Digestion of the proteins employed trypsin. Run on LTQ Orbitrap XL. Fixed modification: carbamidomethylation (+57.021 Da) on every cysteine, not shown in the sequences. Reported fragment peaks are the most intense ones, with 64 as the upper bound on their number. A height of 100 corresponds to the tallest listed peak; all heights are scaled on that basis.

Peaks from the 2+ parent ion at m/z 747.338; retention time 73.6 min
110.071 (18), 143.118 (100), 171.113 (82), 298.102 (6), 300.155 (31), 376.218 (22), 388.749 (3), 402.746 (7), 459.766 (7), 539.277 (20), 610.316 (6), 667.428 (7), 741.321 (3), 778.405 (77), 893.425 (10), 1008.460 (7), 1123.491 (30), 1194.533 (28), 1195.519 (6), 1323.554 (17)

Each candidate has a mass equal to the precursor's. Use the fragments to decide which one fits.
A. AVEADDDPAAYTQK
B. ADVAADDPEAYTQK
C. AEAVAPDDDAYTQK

AVEADDDPAAYTQK (A).

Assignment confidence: firm, 99%
Peak labels: 143.118 is a2 | 171.113 is b2 | 300.155 is b3 | 376.218 is y3 | 539.277 is y4 | 610.316 is y5 | 778.405 is y7 | 893.425 is y8 | 1008.460 is y9 | 1123.491 is y10 | 1194.533 is y11 | 1323.554 is y12